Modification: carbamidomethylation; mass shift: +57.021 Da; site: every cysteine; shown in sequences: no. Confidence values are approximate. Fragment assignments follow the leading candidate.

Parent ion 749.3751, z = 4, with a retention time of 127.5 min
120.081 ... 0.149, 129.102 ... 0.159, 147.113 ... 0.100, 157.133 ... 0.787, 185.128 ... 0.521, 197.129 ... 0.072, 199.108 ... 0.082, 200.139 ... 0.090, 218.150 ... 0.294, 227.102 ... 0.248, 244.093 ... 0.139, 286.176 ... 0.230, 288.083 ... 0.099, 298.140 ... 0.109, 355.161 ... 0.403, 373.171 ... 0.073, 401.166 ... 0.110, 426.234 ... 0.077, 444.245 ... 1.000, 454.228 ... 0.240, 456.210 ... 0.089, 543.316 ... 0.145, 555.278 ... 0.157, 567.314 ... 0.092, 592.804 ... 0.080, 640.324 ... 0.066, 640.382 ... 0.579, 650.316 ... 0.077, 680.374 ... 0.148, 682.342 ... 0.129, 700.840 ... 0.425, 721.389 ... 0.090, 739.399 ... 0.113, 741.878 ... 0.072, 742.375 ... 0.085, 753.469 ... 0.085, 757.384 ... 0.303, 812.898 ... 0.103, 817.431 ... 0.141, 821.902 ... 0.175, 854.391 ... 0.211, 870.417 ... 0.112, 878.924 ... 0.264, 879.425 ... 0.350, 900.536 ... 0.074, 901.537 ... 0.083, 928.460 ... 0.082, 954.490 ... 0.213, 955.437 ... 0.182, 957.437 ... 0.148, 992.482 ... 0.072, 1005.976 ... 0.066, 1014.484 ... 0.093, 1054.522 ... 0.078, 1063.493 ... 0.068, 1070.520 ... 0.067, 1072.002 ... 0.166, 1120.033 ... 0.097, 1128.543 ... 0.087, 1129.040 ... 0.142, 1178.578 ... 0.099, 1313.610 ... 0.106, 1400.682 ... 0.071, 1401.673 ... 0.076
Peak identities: y1 147.11, y2 218.15, y4 444.25, y5 543.32, y6 680.37, y7 817.43, y8 954.49, y10²⁺ 592.80, y11²⁺ 650.32, y12 1400.68, y12²⁺ 700.84, y13²⁺ 757.38, y14²⁺ 821.90, y15²⁺ 878.92, y16²⁺ 928.46, y18²⁺ 1014.48, y19²⁺ 1072.00, y20²⁺ 1128.54, b2 185.13, b3 286.18, b6 640.32, b7 739.40, y1-H2O 129.10, y2-H2O 200.14, y4-H2O 426.23, y14-H2O²⁺ 812.90, y15-NH3²⁺ 870.42, y18-NH3²⁺ 1005.98, y19-NH3²⁺ 1063.49, y20-NH3²⁺ 1120.03, b7-H2O 721.39, a2 157.13, int. VP 197.13, int. TP 199.11, int. PE 227.10, int. NE 244.09, int. DGD 288.08, int. PEA 298.14, int. PEQ 355.16, int. LDGD 401.17, int. PEQV 454.23, int. TPEQ 456.21, int. PEQVL 567.31, int. PEQVLD 682.34, y15²⁺ iso1 879.43, y20²⁺ iso1 1129.04
Candidates:
1. AITPEQVLDGDVNELTDMVHHHVPEAK	90%
Modified residues: none; Error: +5.3 ppm; Share of listed intensity explained: 78%; From protein: Retinal-specific phospholipid-transporting ATPase ABCA4 (ABCA4, F1MWM0); Observed mass: 2993.471 Da; Order not shown by the fragments: A1-I2, P4-Q6, G10-D11, M18-V19, P24-E25

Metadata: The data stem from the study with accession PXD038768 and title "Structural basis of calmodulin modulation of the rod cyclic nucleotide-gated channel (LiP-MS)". Origin (species): Bos taurus. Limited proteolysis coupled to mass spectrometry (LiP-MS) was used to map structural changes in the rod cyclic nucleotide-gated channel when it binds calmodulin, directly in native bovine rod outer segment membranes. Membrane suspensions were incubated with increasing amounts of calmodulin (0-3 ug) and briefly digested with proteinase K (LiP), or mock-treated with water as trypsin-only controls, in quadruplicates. Recorded for this sample: material: rod outer segment membranes. Protease: trypsin. Recorded with HCD fragmentation (instrument: Orbitrap Exploris 480).